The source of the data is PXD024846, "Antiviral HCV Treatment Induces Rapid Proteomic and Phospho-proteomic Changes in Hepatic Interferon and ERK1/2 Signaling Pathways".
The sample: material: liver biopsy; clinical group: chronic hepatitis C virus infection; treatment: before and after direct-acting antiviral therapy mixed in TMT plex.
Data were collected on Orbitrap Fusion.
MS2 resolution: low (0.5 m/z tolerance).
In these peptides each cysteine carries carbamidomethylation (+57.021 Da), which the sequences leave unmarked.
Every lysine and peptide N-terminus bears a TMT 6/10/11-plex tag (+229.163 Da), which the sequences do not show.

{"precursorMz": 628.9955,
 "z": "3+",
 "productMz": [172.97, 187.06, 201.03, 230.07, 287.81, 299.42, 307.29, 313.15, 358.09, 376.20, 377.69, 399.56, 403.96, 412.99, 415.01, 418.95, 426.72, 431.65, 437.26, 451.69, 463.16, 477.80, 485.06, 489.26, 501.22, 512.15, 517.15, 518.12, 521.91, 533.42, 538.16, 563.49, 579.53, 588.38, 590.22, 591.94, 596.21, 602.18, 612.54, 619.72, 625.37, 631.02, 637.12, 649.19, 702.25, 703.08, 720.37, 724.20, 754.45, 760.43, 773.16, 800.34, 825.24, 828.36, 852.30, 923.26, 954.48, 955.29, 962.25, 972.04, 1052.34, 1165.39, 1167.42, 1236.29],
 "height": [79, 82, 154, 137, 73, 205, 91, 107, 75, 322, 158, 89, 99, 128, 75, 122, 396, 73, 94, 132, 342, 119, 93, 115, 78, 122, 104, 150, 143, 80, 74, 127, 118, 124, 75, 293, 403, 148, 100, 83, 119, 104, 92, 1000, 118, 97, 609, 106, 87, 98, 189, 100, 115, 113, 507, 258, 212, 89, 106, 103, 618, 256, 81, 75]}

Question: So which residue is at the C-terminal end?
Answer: K, lysine.

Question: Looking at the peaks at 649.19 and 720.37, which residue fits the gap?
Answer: A residue mass of 71.04, that of alanine (A), matches the observed gap of 71.18.

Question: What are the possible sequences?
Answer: QAT[Phospho]LEAEIAGESK
Match probability: 99%

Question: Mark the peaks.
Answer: 376.20 (y1), 426.72 (b5 2+), 463.16 (y2), 477.80 (b7-H3PO4 2+), 512.15 (b3-H3PO4), 517.15 (y8 2+), 596.21 (precursor-H3PO4 3+), 649.19 (y4), 702.25 (y5-H2O), 720.37 (y5), 852.30 (b5), 923.26 (b6), 962.25 (y7), 1052.34 (b7), 1165.39 (b8), 1236.29 (b9)

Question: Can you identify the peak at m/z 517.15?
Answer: m/z 517.15 is y8 2+: the last 8 residues (AEIAGESK), charge 2+.